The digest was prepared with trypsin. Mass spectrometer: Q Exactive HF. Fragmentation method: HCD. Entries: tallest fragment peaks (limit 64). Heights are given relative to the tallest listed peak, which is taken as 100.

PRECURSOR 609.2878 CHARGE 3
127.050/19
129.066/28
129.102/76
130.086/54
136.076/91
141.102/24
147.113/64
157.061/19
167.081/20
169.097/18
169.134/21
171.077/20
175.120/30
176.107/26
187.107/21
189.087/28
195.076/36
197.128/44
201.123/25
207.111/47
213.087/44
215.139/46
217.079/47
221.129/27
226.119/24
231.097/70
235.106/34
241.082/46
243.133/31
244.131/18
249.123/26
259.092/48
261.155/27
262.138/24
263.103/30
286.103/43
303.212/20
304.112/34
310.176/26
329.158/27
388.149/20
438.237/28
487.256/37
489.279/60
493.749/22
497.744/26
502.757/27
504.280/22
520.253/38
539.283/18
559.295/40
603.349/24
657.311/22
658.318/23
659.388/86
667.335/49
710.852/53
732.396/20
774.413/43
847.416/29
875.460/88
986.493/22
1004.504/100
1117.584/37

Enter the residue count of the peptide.
It contains 16 residues.

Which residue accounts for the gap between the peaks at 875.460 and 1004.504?
Gap of 129.044 observed, consistent with residue mass 129.043 for glutamate (E).

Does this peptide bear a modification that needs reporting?
Yes. Modification list: deamidation on N10.

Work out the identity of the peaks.
147.11 (y1 +K), 303.21 (y2 +R), 489.28 (y4 +GE), 659.39 (y6 +GL), 774.41 (y7 +N[Deamidated]), 875.46 (y8 +T), 438.24 (y8²⁺), 1004.50 (y9 +E), 502.76 (y9²⁺), 1117.58 (y10 +I), 559.30 (y10²⁺), 667.34 (y12²⁺ +SE), 710.85 (y13²⁺ +S), 259.09 (b2 +EE), 129.10 (y1-H2O), 130.09 (y1-NH3), 986.49 (y9-H2O), 493.75 (y9-H2O²⁺), 658.32 (y12-H2O²⁺), 241.08 (b2-H2O), 388.15 (b3-H2O), 231.10 (a2), 215.14 (int EI-CO), 235.11 (int FS), 243.13 (int EI), 286.10 (int SSE-H2O), 304.11 (int SSE)

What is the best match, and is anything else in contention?
EEFSSEIETN[Deamidated]GLGERK [98%]

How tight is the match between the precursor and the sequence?
The calculated m/z comes out at 609.2865, for an error of +2.1 ppm.

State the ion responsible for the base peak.
The ion y9 accounts for m/z 1004.504: the last 9 residues (ETNGLGERK), charge 1+.

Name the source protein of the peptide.
Protein disulfide-isomerase (pdi-3, G5ED07, Caenorhabditis elegans), residues 294 to 309.

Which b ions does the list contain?
b2.